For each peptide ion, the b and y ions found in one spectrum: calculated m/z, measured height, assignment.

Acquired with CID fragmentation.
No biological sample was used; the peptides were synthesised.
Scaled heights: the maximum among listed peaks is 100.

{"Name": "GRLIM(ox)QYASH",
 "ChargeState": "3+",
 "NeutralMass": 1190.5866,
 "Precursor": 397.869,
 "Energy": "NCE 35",
 "moz": [156.077, 157.577, 214.130, 220.653, 239.108, 243.109, 294.170, 303.138, 314.146, 327.214, 358.200, 376.655, 433.197, 440.298, 475.250, 477.209, 489.739, 518.766, 587.333, 605.268, 715.392, 752.303],
 "height": [6, 3, 2, 1, 4, 4, 72, 11, 58, 9, 39, 95, 4, 100, 6, 33, 9, 6, 13, 30, 5, 1],
 "annotation": ["y1", "y3^2", "b2", "b4^2", "y4^2", "y2", "b5^2", "y5^2", "y3", "b3", "b6^2", "y6^2", "y7^2", "b4", "b8^2", "y4", "y8^2", "b9^2", "b5", "y5", "b6", "y6"]}

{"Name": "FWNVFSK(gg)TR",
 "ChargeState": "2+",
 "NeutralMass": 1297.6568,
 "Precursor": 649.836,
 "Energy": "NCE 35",
 "moz": [276.167, 334.155, 448.198, 483.262, 512.256, 518.305, 547.266, 562.780, 576.301, 605.337, 694.335, 752.405, 781.367, 851.473, 965.516, 1023.505, 1124.552, 1151.596],
 "height": [8, 31, 29, 4, 2, 19, 29, 2, 14, 47, 11, 100, 4, 26, 55, 6, 3, 2],
 "annotation": ["y2", "b2", "b3", "y7^2", "b7^2", "y3", "b4", "b8^2", "y8^2", "y4", "b5", "y5", "b6", "y6", "y7", "b7", "b8", "y8"]}

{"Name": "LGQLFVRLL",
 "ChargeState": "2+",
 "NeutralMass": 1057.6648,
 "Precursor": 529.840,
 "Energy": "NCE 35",
 "moz": [171.113, 245.186, 299.171, 401.287, 407.750, 412.255, 444.787, 464.292, 473.298, 500.355, 559.324, 647.424, 658.392, 760.508, 814.493, 888.567, 927.577, 945.588],
 "height": [1, 13, 35, 52, 16, 35, 28, 47, 9, 62, 28, 100, 25, 49, 36, 3, 13, 5],
 "annotation": ["b2", "y2", "b3", "y3", "b7^2", "b4", "y7^2", "b8^2", "y8^2", "y4", "b5", "y5", "b6", "y6", "b7", "y7", "b8", "y8"]}

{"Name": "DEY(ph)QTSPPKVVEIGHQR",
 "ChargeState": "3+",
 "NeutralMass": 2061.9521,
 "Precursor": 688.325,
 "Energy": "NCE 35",
 "moz": [220.622, 245.077, 303.178, 305.675, 370.196, 419.730, 440.236, 469.264, 488.106, 497.258, 533.312, 563.726, 581.838, 610.342, 613.260, 616.165, 630.365, 662.795, 673.881, 717.213, 724.404, 727.316, 739.385, 783.858, 788.434, 804.245, 812.369, 838.453, 880.898, 901.298, 909.949, 937.521, 944.927, 1225.514, 1324.582, 1453.625],
 "height": [2, 5, 4, 2, 3, 5, 6, 4, 14, 29, 5, 2, 10, 17, 14, 14, 100, 13, 82, 10, 59, 3, 23, 2, 17, 9, 2, 12, 3, 8, 73, 5, 5, 2, 2, 2],
 "annotation": ["y3^2", "b2", "y2", "y5^2", "y6^2", "y7^2", "y3", "y8^2", "b3", "y4", "y9^2", "b9^2", "y10^2", "y5", "b10^2", "b4", "y11^2", "b11^2", "y12^2", "b5", "y13^2", "b12^2", "y6", "b13^2", "y14^2", "b6", "b14^2", "y7", "b15^2", "b7", "y15^2", "y8", "b16^2", "b10", "b11", "b12"]}

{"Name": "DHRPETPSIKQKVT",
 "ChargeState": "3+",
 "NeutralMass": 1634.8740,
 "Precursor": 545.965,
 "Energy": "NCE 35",
 "moz": [368.672, 450.779, 460.715, 501.303, 506.247, 603.382, 614.351, 635.290, 645.333, 692.401, 709.381, 736.337, 758.915],
 "height": [8, 12, 4, 62, 100, 8, 4, 8, 4, 15, 12, 8, 15],
 "annotation": ["b6^2", "y8^2", "b8^2", "y9^2", "b4", "y5", "y11^2", "b5", "b11^2", "y12^2", "b12^2", "b6", "b13^2"]}

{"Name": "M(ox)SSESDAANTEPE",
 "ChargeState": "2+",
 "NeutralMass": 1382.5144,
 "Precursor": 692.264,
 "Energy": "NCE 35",
 "moz": [245.113, 322.107, 374.156, 475.203, 538.181, 589.246, 653.208, 660.284, 724.245, 731.321, 795.283, 846.348, 909.325, 933.380, 1010.373, 1062.422, 1139.416],
 "height": [49, 2, 5, 2, 5, 32, 8, 36, 8, 11, 38, 5, 7, 3, 8, 2, 100],
 "annotation": ["y2", "b3", "y3", "y4", "b5", "y5", "b6", "y6", "b7", "y7", "b8", "y8", "b9", "y9", "b10", "y10", "b11"]}

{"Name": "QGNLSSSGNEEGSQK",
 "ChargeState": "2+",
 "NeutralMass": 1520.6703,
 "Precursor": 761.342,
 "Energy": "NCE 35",
 "moz": [275.171, 300.130, 362.203, 396.180, 413.214, 419.225, 500.246, 548.267, 555.239, 587.278, 611.781, 668.802, 674.310, 677.310, 697.313, 731.332, 791.353, 845.375, 848.374, 935.406, 974.417, 1022.439, 1103.460, 1109.471, 1160.481, 1222.555, 1247.513, 1336.598, 1375.572, 1393.619],
 "height": [1, 7, 5, 28, 10, 22, 6, 22, 4, 2, 6, 4, 4, 12, 3, 5, 11, 1, 44, 55, 3, 84, 7, 100, 1, 12, 2, 3, 3, 3],
 "annotation": ["y2", "b3", "y3", "y7^2", "b4", "y4", "b5", "y5", "y11^2", "b6", "y12^2", "y13^2", "b7", "y6", "y14^2", "b8", "y7", "b9", "y8", "y9", "b10", "y10", "b11", "y11", "b12", "y12", "b13", "y13", "b14", "y14"]}

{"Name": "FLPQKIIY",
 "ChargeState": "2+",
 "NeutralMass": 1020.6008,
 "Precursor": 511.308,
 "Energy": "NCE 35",
 "moz": [182.081, 261.160, 295.165, 364.229, 381.231, 420.771, 727.450, 761.456, 840.534],
 "height": [6, 16, 3, 1, 100, 8, 6, 47, 17],
 "annotation": ["y1", "b2", "y2", "b6^2", "y6^2", "b7^2", "b6", "y6", "b7"]}

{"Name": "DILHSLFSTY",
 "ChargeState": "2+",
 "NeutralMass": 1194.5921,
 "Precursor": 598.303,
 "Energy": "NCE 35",
 "moz": [182.081, 229.118, 283.129, 370.161, 479.261, 507.766, 517.229, 679.377, 826.446, 854.404, 913.478, 967.488, 1014.525],
 "height": [24, 3, 31, 34, 3, 28, 28, 38, 100, 3, 41, 10, 45],
 "annotation": ["y1", "b2", "y2", "y3", "b4", "b9^2", "y4", "b6", "b7", "y7", "b8", "y8", "b9"]}

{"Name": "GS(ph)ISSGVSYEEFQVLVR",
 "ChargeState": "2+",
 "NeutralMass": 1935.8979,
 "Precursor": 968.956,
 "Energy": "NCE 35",
 "moz": [274.187, 387.271, 486.340, 510.280, 512.175, 591.811, 614.398, 635.327, 668.265, 684.862, 713.372, 755.297, 756.888, 761.467, 800.404, 856.946, 890.509, 918.360, 940.445, 1019.552, 1047.403, 1176.446, 1182.615, 1269.647, 1323.514, 1368.716, 1425.737, 1512.769, 1550.641, 1599.801, 1663.725, 1762.794],
 "height": [2, 18, 16, 2, 2, 1, 15, 2, 1, 1, 3, 2, 4, 19, 10, 3, 18, 2, 7, 34, 1, 3, 29, 100, 1, 8, 14, 11, 2, 4, 1, 4],
 "annotation": ["y2", "y3", "y4", "y8^2", "b5", "y9^2", "y5", "y10^2", "b7", "y11^2", "y12^2", "b8", "y13^2", "y6", "y14^2", "y15^2", "y7", "b9", "y16^2", "y8", "b10", "b11", "y9", "y10", "b12", "y11", "y12", "y13", "b14", "y14", "b15", "b16"]}

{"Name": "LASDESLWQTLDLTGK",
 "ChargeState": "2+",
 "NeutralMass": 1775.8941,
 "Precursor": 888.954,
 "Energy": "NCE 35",
 "moz": [305.182, 387.187, 418.266, 516.230, 533.293, 603.262, 646.377, 716.346, 747.425, 753.378, 796.894, 832.412, 875.483, 902.425, 1030.484, 1061.563, 1131.532, 1174.647, 1244.616, 1261.679, 1359.643, 1390.721, 1472.727, 1505.748, 1573.774, 1592.780, 1630.796],
 "height": [11, 4, 10, 8, 32, 5, 16, 19, 45, 2, 10, 3, 49, 10, 15, 100, 6, 21, 12, 33, 9, 8, 9, 3, 9, 4, 1],
 "annotation": ["y3", "b4", "y4", "b5", "y5", "b6", "y6", "b7", "y7", "y13^2", "y14^2", "y15^2", "y8", "b8", "b9", "y9", "b10", "y10", "b11", "y11", "b12", "y12", "b13", "y13", "b14", "y14", "b15"]}

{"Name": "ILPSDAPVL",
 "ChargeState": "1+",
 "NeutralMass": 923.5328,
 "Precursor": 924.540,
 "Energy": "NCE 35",
 "moz": [328.223, 399.260, 597.324, 694.377, 698.372, 793.445, 811.456],
 "height": [7, 4, 34, 2, 100, 18, 1],
 "annotation": ["y3", "y4", "b6", "b7", "y7", "b8", "y8"]}

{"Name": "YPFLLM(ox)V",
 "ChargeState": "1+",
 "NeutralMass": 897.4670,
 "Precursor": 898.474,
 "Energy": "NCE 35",
 "moz": [261.123, 265.122, 378.206, 408.192, 491.290, 521.276, 634.360, 638.358, 735.411, 781.395],
 "height": [4, 4, 7, 13, 12, 33, 100, 8, 17, 82],
 "annotation": ["b2", "y2", "y3", "b3", "y4", "b4", "b5", "y5", "y6", "b6"]}

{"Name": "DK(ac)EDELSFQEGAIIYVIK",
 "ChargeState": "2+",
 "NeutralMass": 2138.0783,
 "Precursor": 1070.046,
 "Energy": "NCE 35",
 "moz": [359.265, 415.182, 503.303, 522.329, 530.209, 567.751, 632.272, 635.413, 659.252, 660.783, 684.382, 696.302, 740.924, 748.497, 752.844, 772.336, 805.445, 809.386, 819.534, 859.368, 862.959, 876.555, 890.917, 927.480, 940.452, 996.994, 1005.598, 1006.436, 1012.533, 1133.656, 1134.495, 1263.538, 1280.725, 1320.559, 1367.757, 1391.596, 1480.841, 1504.680, 1609.884, 1617.764, 1724.911, 1780.828, 1853.953, 1879.896, 1992.980],
 "height": [15, 12, 3, 42, 8, 20, 8, 34, 14, 15, 6, 1, 6, 27, 4, 31, 7, 11, 13, 23, 9, 66, 12, 11, 20, 20, 52, 64, 11, 46, 60, 30, 57, 5, 100, 23, 22, 28, 3, 27, 9, 14, 6, 8, 6],
 "annotation": ["y3", "b3", "y9^2", "y4", "b4", "b9^2", "b10^2", "y5", "b5", "b11^2", "y12^2", "b12^2", "y13^2", "y6", "b13^2", "b6", "y14^2", "b14^2", "y7", "b7", "y15^2", "y8", "b15^2", "y16^2", "b16^2", "b17^2", "y9", "b8", "y17^2", "y10", "b9", "b10", "y11", "b11", "y12", "b12", "y13", "b13", "y14", "b14", "y15", "b15", "y16", "b16", "b17"]}